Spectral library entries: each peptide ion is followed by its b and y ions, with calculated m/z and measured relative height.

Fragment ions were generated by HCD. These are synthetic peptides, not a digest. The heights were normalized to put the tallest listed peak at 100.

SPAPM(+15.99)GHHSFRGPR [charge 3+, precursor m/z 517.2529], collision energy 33
mz 175.119, h 1, ion y1
mz 185.092, h 44, ion b2
mz 256.129, h 20, ion b3
mz 329.193, h 2, ion y3
mz 360.201, h 2, ion y6²⁺
mz 428.730, h 5, ion y7²⁺
mz 497.260, h 4, ion y8²⁺
mz 525.771, h 21, ion y9²⁺
mz 599.288, h 13, ion y10²⁺
mz 639.793, h 5, ion b12²⁺
mz 647.815, h 100, ion y11²⁺
mz 683.333, h 36, ion y12²⁺
mz 731.860, h 4, ion y13²⁺

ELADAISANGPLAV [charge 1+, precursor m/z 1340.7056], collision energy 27
mz 314.171, h 11, ion b3
mz 399.260, h 66, ion y4
mz 429.198, h 17, ion b4
mz 456.282, h 48, ion y5
mz 500.235, h 100, ion b5
mz 570.325, h 80, ion y6
mz 613.319, h 75, ion b6
mz 641.362, h 42, ion y7
mz 700.351, h 46, ion b7
mz 728.394, h 69, ion y8
mz 771.388, h 33, ion b8
mz 885.431, h 39, ion b9
mz 942.453, h 86, ion b10
mz 1039.505, h 23, ion b11
mz 1152.589, h 29, ion b12
mz 1223.627, h 27, ion b13

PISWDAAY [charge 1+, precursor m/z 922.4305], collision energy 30
mz 211.144, h 65, ion b2
mz 253.118, h 8, ion y2
mz 298.176, h 100, ion b3
mz 484.255, h 24, ion b4
mz 599.282, h 61, ion b5
mz 670.320, h 23, ion b6
mz 741.357, h 14, ion b7

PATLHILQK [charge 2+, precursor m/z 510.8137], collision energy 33
mz 147.113, h 54, ion y1
mz 169.097, h 90, ion b2
mz 260.648, h 26, ion b5²⁺
mz 270.145, h 64, ion b3
mz 275.171, h 28, ion y2
mz 317.190, h 18, ion b6²⁺
mz 319.703, h 11, ion y5²⁺
mz 373.732, h 3, ion b7²⁺
mz 376.245, h 5, ion y6²⁺
mz 383.229, h 17, ion b4
mz 388.255, h 51, ion y3
mz 426.769, h 6, ion y7²⁺
mz 462.287, h 6, ion y8²⁺
mz 501.340, h 32, ion y4
mz 520.288, h 100, ion b5

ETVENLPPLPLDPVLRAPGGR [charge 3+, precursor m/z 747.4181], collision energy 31
mz 231.098, h 2, ion b2
mz 330.166, h 2, ion b3
mz 457.252, h 1, ion y5
mz 459.209, h 1, ion b4
mz 461.783, h 15, ion y9²⁺
mz 573.251, h 2, ion b5
mz 624.365, h 8, ion y12²⁺
mz 680.907, h 1, ion y13²⁺
mz 686.336, h 4, ion b6
mz 729.433, h 11, ion y14²⁺
mz 777.959, h 100, ion y15²⁺
mz 834.501, h 6, ion y16²⁺
mz 891.523, h 6, ion y17²⁺
mz 922.558, h 11, ion y9
mz 956.044, h 4, ion y18²⁺

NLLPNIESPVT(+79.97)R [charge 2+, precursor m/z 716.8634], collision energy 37
mz 175.119, h 56, ion y1
mz 228.134, h 100, ion b2
mz 341.218, h 74, ion b3
mz 552.254, h 15, ion y4
mz 639.286, h 11, ion y5
mz 768.329, h 9, ion y6
mz 1092.509, h 9, ion y9

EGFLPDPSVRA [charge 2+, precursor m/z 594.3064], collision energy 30
mz 187.071, h 14, ion b2
mz 246.156, h 1, ion y2
mz 265.158, h 3, ion y5²⁺
mz 334.140, h 53, ion b3
mz 371.198, h 21, ion y7²⁺
mz 427.740, h 8, ion y8²⁺
mz 447.224, h 3, ion b4
mz 529.309, h 85, ion y5
mz 644.336, h 5, ion y6
mz 741.389, h 100, ion y7
mz 854.473, h 9, ion y8

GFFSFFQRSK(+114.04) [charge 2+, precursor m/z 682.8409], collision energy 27
mz 205.097, h 27, ion b2
mz 261.156, h 16, ion y1
mz 348.188, h 25, ion y2
mz 352.166, h 30, ion b3
mz 390.212, h 3, ion y5²⁺
mz 439.198, h 21, ion b4
mz 463.746, h 12, ion y6²⁺
mz 504.289, h 35, ion y3
mz 507.262, h 15, ion y7²⁺
mz 580.796, h 56, ion y8²⁺
mz 586.266, h 7, ion b5
mz 632.347, h 53, ion y4
mz 654.330, h 11, ion y9²⁺
mz 733.334, h 4, ion b6
mz 779.416, h 100, ion y5
mz 861.393, h 2, ion b7
mz 926.484, h 52, ion y6
mz 1013.516, h 74, ion y7
mz 1017.494, h 15, ion b8
mz 1104.526, h 8, ion b9
mz 1160.585, h 18, ion y8

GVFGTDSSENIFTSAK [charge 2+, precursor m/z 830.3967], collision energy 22
mz 147.113, h 3, ion y1
mz 157.097, h 3, ion b2
mz 218.150, h 3, ion y2
mz 304.166, h 11, ion b3
mz 305.182, h 10, ion y3
mz 361.187, h 8, ion b4
mz 406.230, h 12, ion y4
mz 462.235, h 10, ion b5
mz 553.298, h 20, ion y5
mz 577.262, h 7, ion b6
mz 650.307, h 2, ion y12²⁺
mz 664.294, h 5, ion b7
mz 666.382, h 3, ion y6
mz 678.818, h 8, ion y13²⁺
mz 751.326, h 3, ion b8
mz 752.352, h 100, ion y14²⁺
mz 780.425, h 7, ion y7
mz 801.886, h 2, ion y15²⁺
mz 880.368, h 3, ion b9
mz 909.468, h 8, ion y8
mz 996.500, h 14, ion y9
mz 1083.532, h 18, ion y10
mz 1107.495, h 8, ion b11
mz 1198.559, h 20, ion y11
mz 1254.564, h 4, ion b12
mz 1299.606, h 10, ion y12
mz 1355.611, h 2, ion b13
mz 1356.628, h 16, ion y13
mz 1503.696, h 2, ion y14

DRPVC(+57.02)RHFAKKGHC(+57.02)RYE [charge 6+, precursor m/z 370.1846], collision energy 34
mz 136.571, h 6, ion b2²⁺
mz 148.060, h 27, ion y1
mz 272.135, h 100, ion b2
mz 307.821, h 8, ion b7³⁺
mz 311.124, h 10, ion y2
mz 359.847, h 6, ion y8³⁺
mz 369.188, h 25, ion b3
mz 382.661, h 31, ion y5²⁺
mz 383.526, h 6, ion y9³⁺
mz 392.698, h 25, ion b6²⁺
mz 411.172, h 17, ion y6²⁺
mz 432.549, h 8, ion y10³⁺
mz 461.227, h 42, ion b7²⁺
mz 467.225, h 21, ion y3
mz 468.257, h 6, ion b4
mz 475.219, h 33, ion y7²⁺
mz 478.235, h 6, ion y11³⁺
mz 530.269, h 10, ion y12³⁺
mz 530.613, h 8, ion b13³⁺
mz 534.761, h 8, ion b8²⁺
mz 539.267, h 27, ion y8²⁺
mz 570.280, h 10, ion b9²⁺
mz 574.785, h 33, ion y9²⁺
mz 583.612, h 25, ion y13³⁺
mz 583.956, h 27, ion b14³⁺
mz 616.635, h 13, ion y14³⁺
mz 627.255, h 63, ion y4
mz 634.327, h 6, ion b10²⁺
mz 648.319, h 13, ion y10²⁺
mz 764.314, h 13, ion y5
mz 784.388, h 8, ion b6
mz 821.336, h 48, ion y6
mz 949.431, h 13, ion y7

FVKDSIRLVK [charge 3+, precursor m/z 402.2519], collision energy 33
mz 247.144, h 10, ion b2
mz 258.187, h 11, ion y4²⁺
mz 314.729, h 3, ion y5²⁺
mz 358.245, h 5, ion y6²⁺
mz 375.239, h 2, ion b3
mz 415.758, h 9, ion y7²⁺
mz 479.806, h 45, ion y8²⁺
mz 490.266, h 8, ion b4
mz 515.366, h 100, ion y4
mz 529.340, h 8, ion y9²⁺
mz 577.298, h 23, ion b5
mz 628.450, h 11, ion y5
mz 690.382, h 10, ion b6
mz 715.482, h 38, ion y6
mz 830.509, h 71, ion y7